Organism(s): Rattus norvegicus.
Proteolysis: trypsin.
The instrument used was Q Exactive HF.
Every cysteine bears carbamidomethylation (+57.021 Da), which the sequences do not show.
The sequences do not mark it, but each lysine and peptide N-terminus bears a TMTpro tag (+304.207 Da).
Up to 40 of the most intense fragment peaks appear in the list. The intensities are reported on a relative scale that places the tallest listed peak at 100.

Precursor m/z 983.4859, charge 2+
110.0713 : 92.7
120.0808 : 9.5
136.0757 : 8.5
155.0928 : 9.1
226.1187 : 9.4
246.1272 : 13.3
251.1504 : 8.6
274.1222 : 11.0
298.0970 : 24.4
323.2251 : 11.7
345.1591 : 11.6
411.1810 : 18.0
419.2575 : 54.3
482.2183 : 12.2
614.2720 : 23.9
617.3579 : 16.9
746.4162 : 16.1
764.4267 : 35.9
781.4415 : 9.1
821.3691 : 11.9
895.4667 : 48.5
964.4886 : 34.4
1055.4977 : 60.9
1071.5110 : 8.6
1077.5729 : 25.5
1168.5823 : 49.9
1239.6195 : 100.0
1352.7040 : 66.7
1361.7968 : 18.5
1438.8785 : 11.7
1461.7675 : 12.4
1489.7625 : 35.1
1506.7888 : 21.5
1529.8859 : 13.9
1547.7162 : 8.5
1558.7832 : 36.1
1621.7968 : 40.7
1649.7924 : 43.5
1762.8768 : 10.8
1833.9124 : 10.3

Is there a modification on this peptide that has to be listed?
None to report.

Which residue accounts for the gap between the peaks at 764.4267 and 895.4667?
Here the gap is 131.0400, a match for methionine (M) with its residue mass of 131.0405.

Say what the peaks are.
y5 = 614.2720 | y9 = 1071.5110 | y13 = 1547.7162 | b1 +N = 419.2575 | b3 +PT = 617.3579 | b4 +F = 764.4267 | b5 +M = 895.4667 | b6 +C = 1055.4977 | b7 +L = 1168.5823 | b8 +A = 1239.6195 | b9 +L = 1352.7040 | b10 +H = 1489.7625 | b11 +C = 1649.7924 | b12 +I = 1762.8768 | b13 +A = 1833.9124 | b4-H2O = 746.4162 | a10 = 1461.7675 | a11 = 1621.7968 | int CL-CO = 246.1272 | int LH = 251.1504 | int CL = 274.1222 | int HC = 298.0970 | int CLA = 345.1591 | int LHC = 411.1810 | int ALHC = 482.2183 | immonium H = 110.0713 | immonium F = 120.0808

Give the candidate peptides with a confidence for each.
NPTFMCLALHCIAN [0.99]

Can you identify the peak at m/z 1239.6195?
m/z: 1239.6195 | Ion: b8 | Description: the first 8 residues (NPTFMCLA), charge 1+

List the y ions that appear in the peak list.
y5, y9 and y13.

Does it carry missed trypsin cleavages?
Zero.

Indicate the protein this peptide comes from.
AP-2 complex subunit alpha (Ap2a1, A0A8I6A4J2), residues 159 to 172.